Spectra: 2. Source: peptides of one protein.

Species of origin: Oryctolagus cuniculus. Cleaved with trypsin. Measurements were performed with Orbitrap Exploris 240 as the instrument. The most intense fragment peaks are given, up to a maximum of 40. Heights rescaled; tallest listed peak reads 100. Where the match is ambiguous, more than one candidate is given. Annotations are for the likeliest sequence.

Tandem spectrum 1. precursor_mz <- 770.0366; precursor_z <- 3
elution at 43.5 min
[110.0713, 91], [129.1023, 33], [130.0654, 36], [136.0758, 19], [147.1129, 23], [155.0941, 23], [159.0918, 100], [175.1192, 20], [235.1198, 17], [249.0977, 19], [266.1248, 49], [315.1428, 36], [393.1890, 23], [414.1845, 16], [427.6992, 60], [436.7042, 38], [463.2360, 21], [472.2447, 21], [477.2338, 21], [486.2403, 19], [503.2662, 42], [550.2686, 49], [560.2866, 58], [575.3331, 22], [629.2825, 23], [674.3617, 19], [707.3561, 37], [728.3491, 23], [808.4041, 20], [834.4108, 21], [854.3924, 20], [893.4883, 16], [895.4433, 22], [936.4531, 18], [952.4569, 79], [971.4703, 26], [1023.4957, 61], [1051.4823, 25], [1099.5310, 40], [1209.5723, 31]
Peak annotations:
ion	m/z
y1 +K	147.1129
y4 +PMQ	503.2662
y5 +G	560.2866
y6 +F	707.3561
y7 +T	808.4041
y8 +S	895.4433
y9 +G	952.4569
y10 +A	1023.4957
y11 +W	1209.5723
b2 +HQ	266.1248
b5 +PHE	629.2825
b5²⁺	315.1428
b6 +V	728.3491
b7²⁺ +G	393.1890
b8²⁺ +S	436.7042
b9 +V	971.4703
b9²⁺	486.2403
b10 +Q	1099.5310
b10²⁺	550.2686
y1-H2O	129.1023
b2-NH3	249.0977
b8-H2O	854.3924
b8-H2O²⁺	427.6992
b9-H2O²⁺	477.2338
int(PH)	235.1198
int(GPMQ)	414.1845
imm H	110.0713
imm W	159.0918
Peptide matches:
1) HQPHEVGSVQWAGSTFGPMQK | confident

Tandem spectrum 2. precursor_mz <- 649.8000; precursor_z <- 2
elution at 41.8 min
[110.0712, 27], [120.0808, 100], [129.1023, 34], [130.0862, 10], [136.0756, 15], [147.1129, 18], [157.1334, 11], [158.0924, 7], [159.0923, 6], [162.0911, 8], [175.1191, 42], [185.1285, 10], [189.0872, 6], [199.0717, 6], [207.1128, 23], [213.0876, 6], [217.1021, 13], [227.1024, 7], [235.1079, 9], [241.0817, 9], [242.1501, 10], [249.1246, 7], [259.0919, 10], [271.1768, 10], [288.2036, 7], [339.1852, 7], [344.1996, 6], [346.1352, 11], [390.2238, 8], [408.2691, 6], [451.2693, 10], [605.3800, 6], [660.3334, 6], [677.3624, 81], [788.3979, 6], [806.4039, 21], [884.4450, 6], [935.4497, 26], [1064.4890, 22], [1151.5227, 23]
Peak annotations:
ion	m/z
y1 +R	175.1191
y2 +L	288.2036
y3 +Y	451.2693
y5 +PE	677.3624
y5²⁺	339.1852
y6 +E	806.4039
y7 +E	935.4497
y8 +E	1064.4890
y9 +S	1151.5227
b2 +FS	235.1079
y1-NH3	158.0924
y2-NH3	271.1768
y5-NH3	660.3334
y6-H2O	788.3979
a2	207.1128
int(EP)	227.1024
int(EE-H2O)	241.0817
int(EE)	259.0919
imm F	120.0808
imm Y	136.0756
Peptide matches:
1) FSEEEPEYLR | confident

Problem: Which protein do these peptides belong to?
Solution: Adducin 2 (ADD2, G1T7F5).

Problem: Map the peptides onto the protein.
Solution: FSEEEPEYLR (24-33), HQPHEVGSVQWAGSTFGPMQK (337-357).

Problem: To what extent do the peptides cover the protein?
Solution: Sequence coverage is 4% (31 of 724 residues).